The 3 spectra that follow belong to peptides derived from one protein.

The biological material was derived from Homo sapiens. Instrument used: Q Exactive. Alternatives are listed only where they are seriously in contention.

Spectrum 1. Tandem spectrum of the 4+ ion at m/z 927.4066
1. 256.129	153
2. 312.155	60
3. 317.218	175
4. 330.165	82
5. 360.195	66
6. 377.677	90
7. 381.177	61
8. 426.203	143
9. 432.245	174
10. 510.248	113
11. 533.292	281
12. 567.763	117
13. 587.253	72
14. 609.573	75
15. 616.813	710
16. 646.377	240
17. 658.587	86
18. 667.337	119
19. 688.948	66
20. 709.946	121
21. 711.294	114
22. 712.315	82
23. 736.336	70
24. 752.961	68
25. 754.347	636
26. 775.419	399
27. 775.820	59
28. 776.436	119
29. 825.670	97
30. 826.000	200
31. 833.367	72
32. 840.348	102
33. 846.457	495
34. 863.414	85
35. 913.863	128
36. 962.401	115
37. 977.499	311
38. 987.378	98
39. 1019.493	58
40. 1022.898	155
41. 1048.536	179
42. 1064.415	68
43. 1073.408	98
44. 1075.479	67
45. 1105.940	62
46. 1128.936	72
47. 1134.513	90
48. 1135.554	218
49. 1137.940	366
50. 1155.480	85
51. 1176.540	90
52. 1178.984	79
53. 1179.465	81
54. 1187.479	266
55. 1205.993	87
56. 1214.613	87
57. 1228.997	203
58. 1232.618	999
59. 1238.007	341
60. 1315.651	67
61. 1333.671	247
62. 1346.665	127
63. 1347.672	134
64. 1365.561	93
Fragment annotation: 317.22 is y(3) +LGK, 432.25 is y(4) +D, 533.29 is y(5) +T, 646.38 is y(6) +L, 775.42 is y(7) +E, 846.46 is y(8) +A, 977.50 is y(9) +M, 1048.54 is y(10) +A, 1232.62 is y(12) +PS, 616.81 is y(12)^2, 1333.67 is y(13) +T, 667.34 is y(13)^2, 754.35 is b(8), 377.68 is b(8)^2, 426.20 is b(9)^2 +P, 1019.49 is b(11) +PA, 510.25 is b(11)^2, 1134.51 is b(12) +D, 567.76 is b(12)^2, 711.29 is b(15)^2 +GDD, 775.82 is b(16)^2 +E, 840.35 is b(17)^2 +E, 913.86 is b(18)^2 +M[Oxidation], 609.57 is b(18)^3, 987.38 is b(19)^2 +M[Oxidation], 658.59 is b(19)^3, 1022.90 is b(20)^2 +A, 1137.94 is b(22)^2 +TE, 1187.48 is b(23)^2 +V, 1238.01 is b(24)^2 +T, 825.67 is b(24)^3, 1365.56 is b(27)^2 +PSA, 1214.61 is y(12)-H2O, 1315.65 is y(13)-H2O, 736.34 is b(8)-H2O, 1064.42 is b(21)-H2O^2, 1128.94 is b(22)-H2O^2, 1229.00 is b(24)-H2O^2, 256.13 is int SAP, 312.16 is int TEV-H2O, 330.17 is int TEV, 381.18 is int PPAD, 587.25 is int PSAMAE, 826.00 is b(24)^3+i
Sequences that fit:
1) KGADHSSAPPADGDDEEM[Oxidation]M[Oxidation]ATEVTPSAMAELTDLGK (prob. 99%)

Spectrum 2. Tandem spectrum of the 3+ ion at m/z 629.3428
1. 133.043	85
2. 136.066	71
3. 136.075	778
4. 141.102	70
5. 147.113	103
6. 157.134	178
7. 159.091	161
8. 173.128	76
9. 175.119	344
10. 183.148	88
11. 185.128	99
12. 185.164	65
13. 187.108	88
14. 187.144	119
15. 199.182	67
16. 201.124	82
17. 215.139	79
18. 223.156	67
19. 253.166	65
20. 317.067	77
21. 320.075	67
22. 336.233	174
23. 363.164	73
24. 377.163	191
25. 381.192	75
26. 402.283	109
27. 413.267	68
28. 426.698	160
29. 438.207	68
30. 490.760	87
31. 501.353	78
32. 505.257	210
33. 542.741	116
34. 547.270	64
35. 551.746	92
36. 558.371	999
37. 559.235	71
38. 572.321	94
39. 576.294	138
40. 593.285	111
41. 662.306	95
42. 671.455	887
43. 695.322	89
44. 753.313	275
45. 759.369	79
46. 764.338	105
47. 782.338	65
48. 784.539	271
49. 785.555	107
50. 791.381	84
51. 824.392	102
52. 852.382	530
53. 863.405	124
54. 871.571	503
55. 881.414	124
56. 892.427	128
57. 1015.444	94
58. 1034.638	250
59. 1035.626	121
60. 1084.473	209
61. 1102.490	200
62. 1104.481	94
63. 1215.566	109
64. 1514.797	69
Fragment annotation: 175.12 is y(1) +R, 402.28 is y(3) +VK, 501.35 is y(4) +V, 558.37 is y(5) +G, 671.46 is y(6) +L, 336.23 is y(6)^2, 784.54 is y(7) +I, 871.57 is y(8) +S, 1034.64 is y(9) +Y, 593.29 is b(5), 753.31 is b(6) +C[Carbamidomethyl], 377.16 is b(6)^2, 852.38 is b(7) +V, 426.70 is b(7)^2, 1015.44 is b(8) +Y, 1102.49 is b(9) +S, 551.75 is b(9)^2, 1215.57 is b(10) +I, 1084.47 is b(9)-H2O, 542.74 is b(9)-H2O^2, 824.39 is a(7), 173.13 is int SI-CO, 201.12 is int SI, 133.04 is imm C(cam), 136.08 is imm Y, 785.56 is y(7)+i, 1035.63 is y(9)+i
Sequences that fit:
1) ARMSFC[Carbamidomethyl]VYSILGVVKR (prob. 99%)

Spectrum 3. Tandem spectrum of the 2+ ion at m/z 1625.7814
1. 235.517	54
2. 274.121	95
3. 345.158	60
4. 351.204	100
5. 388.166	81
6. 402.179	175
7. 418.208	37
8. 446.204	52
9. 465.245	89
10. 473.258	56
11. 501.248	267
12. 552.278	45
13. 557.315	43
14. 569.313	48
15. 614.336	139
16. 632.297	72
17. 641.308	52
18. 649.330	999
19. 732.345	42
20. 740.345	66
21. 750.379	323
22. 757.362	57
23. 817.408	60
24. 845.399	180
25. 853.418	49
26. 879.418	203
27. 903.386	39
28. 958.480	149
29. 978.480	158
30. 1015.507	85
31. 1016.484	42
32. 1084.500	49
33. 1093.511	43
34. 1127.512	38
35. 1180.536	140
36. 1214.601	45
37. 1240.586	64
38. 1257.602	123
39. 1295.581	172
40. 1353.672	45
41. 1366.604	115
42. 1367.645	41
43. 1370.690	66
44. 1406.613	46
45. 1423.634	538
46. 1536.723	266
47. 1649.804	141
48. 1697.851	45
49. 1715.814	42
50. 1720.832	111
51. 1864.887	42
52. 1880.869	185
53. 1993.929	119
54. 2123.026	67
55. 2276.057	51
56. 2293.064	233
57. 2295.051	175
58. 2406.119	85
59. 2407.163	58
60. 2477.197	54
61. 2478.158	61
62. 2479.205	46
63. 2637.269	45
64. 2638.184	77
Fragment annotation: 351.20 is y(3) +FGK, 465.25 is y(4) +N, 552.28 is y(5) +S, 649.33 is y(6) +P, 750.38 is y(7) +T, 879.42 is y(8) +E, 978.48 is y(9) +V, 1093.51 is y(10) +D, 1180.54 is y(11) +S, 1295.58 is y(12) +D, 1366.60 is y(13) +A, 1423.63 is y(14) +G, 1536.72 is y(15) +L, 1649.80 is y(16) +L, 1720.83 is y(17) +A, 1880.87 is y(18) +C[Carbamidomethyl], 1993.93 is y(19) +L, 2293.06 is y(22) +GNQ, 2406.12 is y(23) +L, 2477.20 is y(24) +A, 274.12 is b(2) +LC[Carbamidomethyl], 402.18 is b(3) +Q, 501.25 is b(4) +V, 614.34 is b(5) +L, 845.40 is b(7) +C[Carbamidomethyl]A, 958.48 is b(8) +L, 1015.51 is b(9) +G, 1257.60 is b(11) +NQ, 1370.69 is b(12) +L, 632.30 is y(6)-NH3, 1406.61 is y(14)-NH3, 2276.06 is y(22)-NH3, 1240.59 is b(11)-NH3, 1353.67 is b(12)-NH3, 473.26 is a(4), 817.41 is a(7), 345.16 is int LC[Carbamidomethyl]A, 388.17 is int C[Carbamidomethyl]QV, 446.20 is int PSNF
Sequences that fit:
1) LC[Carbamidomethyl]QVLC[Carbamidomethyl]ALGNQLC[Carbamidomethyl]ALLGADSDVETPSNFGK (prob. 99%)

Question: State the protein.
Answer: Exportin-5 (XPO5, Q9HAV4).

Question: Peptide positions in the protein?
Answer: LCQVLCALGNQLCALLGADSDVETPSNFGK (322-351), ARMSFCVYSILGVVKR (719-734), KGADHSSAPPADGDDEEMMATEVTPSAMAELTDLGK (981-1016).

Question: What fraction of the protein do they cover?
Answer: Sequence coverage: 82/1204 residues, 7%.